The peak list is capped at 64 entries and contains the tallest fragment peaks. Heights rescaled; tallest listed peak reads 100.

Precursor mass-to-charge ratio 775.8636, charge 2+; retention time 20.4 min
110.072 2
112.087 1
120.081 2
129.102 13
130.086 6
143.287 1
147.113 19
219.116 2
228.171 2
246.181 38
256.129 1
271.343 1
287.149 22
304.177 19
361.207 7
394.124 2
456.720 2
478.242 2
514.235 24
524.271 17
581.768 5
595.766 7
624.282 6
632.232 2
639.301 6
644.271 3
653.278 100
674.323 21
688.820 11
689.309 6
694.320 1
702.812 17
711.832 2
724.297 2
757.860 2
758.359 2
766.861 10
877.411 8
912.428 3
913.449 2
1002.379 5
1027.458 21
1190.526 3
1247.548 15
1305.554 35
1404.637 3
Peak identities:
147.11 → y1 +K
246.18 → y2 +V
361.21 → y3 +D
524.27 → y4 +Y
639.30 → y5 +D
877.41 → y7 +TH
1247.55 → y11
624.28 → y11 2+
304.18 → b2 +FR
674.32 → b6
912.43 → b8 +TH
456.72 → b8 2+
1027.46 → b9 +D
514.24 → b9 2+
1190.53 → b10 +Y
595.77 → b10 2+
1305.55 → b11 +D
653.28 → b11 2+
1404.64 → b12 +V
702.81 → b12 2+
129.10 → y1-H2O
130.09 → y1-NH3
228.17 → y2-H2O
287.15 → b2-NH3
644.27 → b11-H2O 2+
766.86 → precursor-H2O 2+
256.13 → int. PGT
394.12 → int. DYD
110.07 → H immonium
112.09 → R-NH3 immonium
120.08 → F immonium
Peptide matches: {"FRPGTDTHDYDVK": 0.99}
Modifications: none | Chemical formula: C68H99N19O23 | Calculated mass: 1549.7161 Da | Matched intensity: 90% | Backbone bonds with an ion: 7 of 12 | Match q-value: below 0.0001 | Source protein: Translation initiation factor IF-3 (infC, A0A533IBQ6) | Position in protein: 102-114 | Species: Paracoccus denitrificans | Order taken from the database: F1-R2, P3-D6, T7-H8

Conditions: Taxonomy: Paracoccus denitrificans SD1. Sample conditions: material: cells. Protease used: trypsin. Instrument = Orbitrap Exploris 480; fragmentation = HCD.